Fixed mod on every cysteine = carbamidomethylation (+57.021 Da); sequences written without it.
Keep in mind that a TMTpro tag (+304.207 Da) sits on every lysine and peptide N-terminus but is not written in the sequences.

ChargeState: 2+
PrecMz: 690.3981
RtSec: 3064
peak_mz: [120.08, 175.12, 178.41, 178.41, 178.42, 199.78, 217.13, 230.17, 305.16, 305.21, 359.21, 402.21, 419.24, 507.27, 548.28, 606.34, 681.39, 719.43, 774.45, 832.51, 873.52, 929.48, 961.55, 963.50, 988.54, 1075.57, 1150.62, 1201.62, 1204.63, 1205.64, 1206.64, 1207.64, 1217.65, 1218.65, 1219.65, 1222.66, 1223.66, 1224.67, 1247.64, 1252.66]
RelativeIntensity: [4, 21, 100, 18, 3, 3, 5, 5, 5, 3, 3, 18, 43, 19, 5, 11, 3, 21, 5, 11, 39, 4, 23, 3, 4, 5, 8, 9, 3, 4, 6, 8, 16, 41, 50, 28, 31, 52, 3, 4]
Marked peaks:
m/z 175.12: y1
m/z 419.24: y3
m/z 548.28: y4
m/z 774.45: y6
m/z 873.52: y7
m/z 988.54: y8
m/z 507.27: b2
m/z 606.34: b3
m/z 719.43: b4
m/z 832.51: b5
m/z 961.55: b6
m/z 305.16: y2-NH3
m/z 402.21: y3-NH3
m/z 681.39: precursor-H2O^2
m/z 120.08: immonium F
m/z 305.21: tag ion
Best match: SDVLLEPFR
Estimated confidence: 99%
Not ruled out: n/a
Mods: only the fixed ones
Error: +2.6 ppm
Matched intensity: 36%
Backbone bonds with an ion: 7 of 8
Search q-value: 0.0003
From protein: Alpha-methylacyl-CoA racemase (AMACR, Q9UHK6)
Protein positions: 73-81
Taxon: Homo sapiens
Measured neutral mass: 1378.782 Da

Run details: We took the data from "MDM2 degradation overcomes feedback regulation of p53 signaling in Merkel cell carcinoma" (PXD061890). In terms of species, the sample is from Homo sapiens. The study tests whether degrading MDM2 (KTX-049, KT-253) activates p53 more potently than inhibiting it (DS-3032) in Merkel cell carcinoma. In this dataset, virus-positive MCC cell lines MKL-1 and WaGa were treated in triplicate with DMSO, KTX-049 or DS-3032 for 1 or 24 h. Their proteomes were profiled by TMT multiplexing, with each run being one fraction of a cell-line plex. The digestion used trypsin. The measurements used Orbitrap Fusion Lumos as the mass spectrometer and HCD for fragmentation.